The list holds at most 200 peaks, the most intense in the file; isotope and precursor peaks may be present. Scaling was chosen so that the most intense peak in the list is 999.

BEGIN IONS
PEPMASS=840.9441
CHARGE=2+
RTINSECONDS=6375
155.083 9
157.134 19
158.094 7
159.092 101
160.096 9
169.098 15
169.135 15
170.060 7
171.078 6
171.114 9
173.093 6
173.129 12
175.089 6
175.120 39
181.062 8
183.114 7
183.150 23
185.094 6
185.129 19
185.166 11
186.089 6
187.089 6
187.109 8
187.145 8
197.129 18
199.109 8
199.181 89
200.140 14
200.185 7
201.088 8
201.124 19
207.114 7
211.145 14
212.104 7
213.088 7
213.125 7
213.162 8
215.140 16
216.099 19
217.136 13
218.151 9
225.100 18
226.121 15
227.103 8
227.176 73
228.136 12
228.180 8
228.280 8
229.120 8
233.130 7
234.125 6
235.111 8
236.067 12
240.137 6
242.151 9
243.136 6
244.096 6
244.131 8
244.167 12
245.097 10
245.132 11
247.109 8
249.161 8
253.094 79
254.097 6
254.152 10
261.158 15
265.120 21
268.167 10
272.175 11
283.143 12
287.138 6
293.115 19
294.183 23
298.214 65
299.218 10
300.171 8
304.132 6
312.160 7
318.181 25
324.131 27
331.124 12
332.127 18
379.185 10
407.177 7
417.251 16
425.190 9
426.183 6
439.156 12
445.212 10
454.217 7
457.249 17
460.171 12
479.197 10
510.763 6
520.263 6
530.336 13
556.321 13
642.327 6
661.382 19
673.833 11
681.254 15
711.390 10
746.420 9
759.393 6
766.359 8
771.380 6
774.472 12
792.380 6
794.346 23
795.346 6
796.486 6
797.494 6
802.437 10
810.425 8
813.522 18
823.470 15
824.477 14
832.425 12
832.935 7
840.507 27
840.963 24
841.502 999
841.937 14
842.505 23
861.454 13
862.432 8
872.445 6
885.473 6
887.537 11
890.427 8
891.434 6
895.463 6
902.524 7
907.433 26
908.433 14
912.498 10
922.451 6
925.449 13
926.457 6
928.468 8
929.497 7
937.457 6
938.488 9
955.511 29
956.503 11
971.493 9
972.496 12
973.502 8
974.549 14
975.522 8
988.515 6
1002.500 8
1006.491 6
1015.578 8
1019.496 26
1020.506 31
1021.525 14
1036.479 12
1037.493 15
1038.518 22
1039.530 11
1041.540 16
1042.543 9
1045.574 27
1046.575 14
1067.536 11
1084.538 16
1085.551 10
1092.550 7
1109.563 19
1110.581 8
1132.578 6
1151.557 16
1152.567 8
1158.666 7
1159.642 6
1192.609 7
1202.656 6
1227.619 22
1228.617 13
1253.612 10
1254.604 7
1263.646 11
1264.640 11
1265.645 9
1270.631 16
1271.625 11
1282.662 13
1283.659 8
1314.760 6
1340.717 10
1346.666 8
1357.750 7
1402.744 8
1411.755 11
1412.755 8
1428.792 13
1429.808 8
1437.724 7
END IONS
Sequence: DHADQNILIMLVGNK, confident
Calculated monoisotopic mass: 1679.8665 Da
Precursor mass error: +4.3 ppm
Matched intensity: 15%
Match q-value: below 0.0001
Organism: Bombyx mori
Neutral mass: 1679.874 Da
Peak assignments: b2 253.094, b9 1020.506, b3 324.131, b8 907.433, y3 318.181, b7 794.346, y6 661.382, a2 225.100, y4 417.251, b10 1151.557, y2 261.158, b6 681.254, b8 13C 908.433, y5 530.336, y13 1428.792, b4 439.156, prec-NH3 2+ 832.425, y7 774.472, b12-NH3 2+ 673.833, y8 887.537, y13-NH3 1411.755, y12-NH3 1340.717, b8-H2O 2+ 445.212, b12-NH3 1346.666, y2-NH3 244.131, b13-H2O 1402.744, b10 13C 1152.567, y13-NH3 13C 1412.755, b9-H2O 1002.500, b8 2+ 454.217, y12 1357.750, b14-NH3 2+ 759.393, b9 2+ 510.763, b2 13C 254.097, b7 13C 795.346

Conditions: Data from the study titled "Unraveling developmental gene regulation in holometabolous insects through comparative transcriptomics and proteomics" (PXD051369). Taxonomy: Bombyx mori. Experimental condition: material: whole animal; time: pupa, day 3 post-pupation; stage: pupa. Protease for the digest: trypsin. Fragmentation: HCD; instrument: Orbitrap Exploris 480.